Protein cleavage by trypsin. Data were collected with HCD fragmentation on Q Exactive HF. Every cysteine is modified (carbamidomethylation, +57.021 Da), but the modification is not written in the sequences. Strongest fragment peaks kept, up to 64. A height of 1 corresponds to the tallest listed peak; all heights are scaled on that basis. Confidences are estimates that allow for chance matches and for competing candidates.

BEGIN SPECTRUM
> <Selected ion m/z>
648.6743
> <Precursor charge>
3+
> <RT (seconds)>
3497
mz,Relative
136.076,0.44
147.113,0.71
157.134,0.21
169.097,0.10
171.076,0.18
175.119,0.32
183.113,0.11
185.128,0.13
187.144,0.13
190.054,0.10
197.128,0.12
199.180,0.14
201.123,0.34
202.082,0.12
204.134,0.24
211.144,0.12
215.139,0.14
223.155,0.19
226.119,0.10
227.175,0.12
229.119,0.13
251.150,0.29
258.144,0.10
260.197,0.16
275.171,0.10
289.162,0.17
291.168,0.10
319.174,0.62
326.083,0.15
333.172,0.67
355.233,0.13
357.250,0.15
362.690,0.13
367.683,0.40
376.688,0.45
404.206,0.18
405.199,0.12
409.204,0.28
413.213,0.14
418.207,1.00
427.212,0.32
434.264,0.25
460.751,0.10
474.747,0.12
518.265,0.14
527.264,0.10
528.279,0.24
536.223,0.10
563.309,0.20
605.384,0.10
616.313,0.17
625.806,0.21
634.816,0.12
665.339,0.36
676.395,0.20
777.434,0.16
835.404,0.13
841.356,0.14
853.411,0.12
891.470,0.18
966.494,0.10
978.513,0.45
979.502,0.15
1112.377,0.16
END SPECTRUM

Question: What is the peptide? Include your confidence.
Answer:
  LREEHSTISNTLETSVK: 0.99

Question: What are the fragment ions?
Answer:
mz,ion
147.11,y(1)
183.11,int. IS-H2O
187.14,int. TI-CO
197.13,int. TI-H2O
201.12,int. IS
202.08,int. SN
215.14,int. TI
333.17,b(5) 2+
367.68,b(6)-H2O 2+
376.69,b(6) 2+
418.21,b(7)-H2O 2+
427.21,b(7) 2+
434.26,y(4)
474.75,b(8)-H2O 2+
518.27,b(9)-H2O 2+
527.26,b(9) 2+
528.28,b(4)
563.31,y(5)
625.81,b(11)-H2O 2+
634.82,b(11) 2+
665.34,b(5)
676.40,y(6)
777.43,y(7)
835.40,b(7)-H2O
853.41,b(7)
891.47,y(8)
966.49,b(8)
978.51,y(9)

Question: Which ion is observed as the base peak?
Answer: That peak, m/z 418.207, is b(7)-H2O 2+: the first 7 residues (LREEHST), charge 2+ after loss of water.

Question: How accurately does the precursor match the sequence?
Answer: Since the calculated m/z is 648.6726, the error works out to +2.6 ppm.

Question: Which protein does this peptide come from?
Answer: Kinesin light chain (klc-2, P46822, Caenorhabditis elegans), residues 23 to 39.